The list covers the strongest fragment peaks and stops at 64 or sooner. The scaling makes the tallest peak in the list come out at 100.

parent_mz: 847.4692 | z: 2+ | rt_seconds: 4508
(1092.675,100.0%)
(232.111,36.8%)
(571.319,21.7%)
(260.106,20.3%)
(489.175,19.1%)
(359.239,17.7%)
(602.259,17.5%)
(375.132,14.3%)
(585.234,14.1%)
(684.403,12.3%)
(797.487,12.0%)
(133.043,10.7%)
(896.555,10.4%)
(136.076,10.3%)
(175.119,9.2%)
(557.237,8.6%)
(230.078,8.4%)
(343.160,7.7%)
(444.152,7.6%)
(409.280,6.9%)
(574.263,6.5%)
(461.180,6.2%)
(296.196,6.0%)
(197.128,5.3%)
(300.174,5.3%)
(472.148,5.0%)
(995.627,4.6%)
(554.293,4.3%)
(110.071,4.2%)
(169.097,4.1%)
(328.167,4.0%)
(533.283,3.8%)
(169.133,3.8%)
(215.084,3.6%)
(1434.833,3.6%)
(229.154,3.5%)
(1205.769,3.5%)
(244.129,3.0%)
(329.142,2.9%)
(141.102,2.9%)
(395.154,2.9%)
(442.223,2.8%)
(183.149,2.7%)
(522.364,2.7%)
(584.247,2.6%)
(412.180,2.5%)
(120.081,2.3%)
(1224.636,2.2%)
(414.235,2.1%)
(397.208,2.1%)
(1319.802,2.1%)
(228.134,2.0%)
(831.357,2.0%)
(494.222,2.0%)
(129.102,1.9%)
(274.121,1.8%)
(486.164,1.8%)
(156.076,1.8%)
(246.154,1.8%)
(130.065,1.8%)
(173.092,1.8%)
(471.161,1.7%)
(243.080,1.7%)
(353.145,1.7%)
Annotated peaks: {"175.119": "y1 +R", "246.154": "y2 +A", "359.239": "y3 +L", "571.319": "y5 +PD", "684.403": "y6 +L", "797.487": "y7 +L", "896.555": "y8 +V", "995.627": "y9 +V", "1092.675": "y10 +P", "1205.769": "y11 +L", "1319.802": "y12 +N", "1434.833": "y13 +D", "260.106": "b2 +C[Carbamidomethyl]V", "375.132": "b3 +D", "489.175": "b4 +N", "602.259": "b5 +L", "554.293": "y5-17", "471.161": "b4-18", "472.148": "b4-17", "584.247": "b5-18", "585.234": "b5-17", "133.043": "a1", "232.111": "a2", "461.180": "a4", "574.263": "a5", "169.133": "int. PV-28", "197.128": "int. PV", "228.134": "int. NL", "230.078": "int. DN", "296.196": "int. PVV", "343.160": "int. DNL", "397.208": "int. PDLA", "409.280": "int. LPVV", "522.364": "int. PVVLL"}
Putative IDs: {"C[Carbamidomethyl]VDNLPVVLLPDLAR": "firm"}
Mods: carbamidomethylation on C1
Formula: C75H128N20O22S
Bonds covered: 12 of 14
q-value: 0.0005
Neutral mass: 1692.924 Da

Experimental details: The protease used was trypsin. The instrument in this experiment was Q Exactive HF; ions were fragmented by HCD.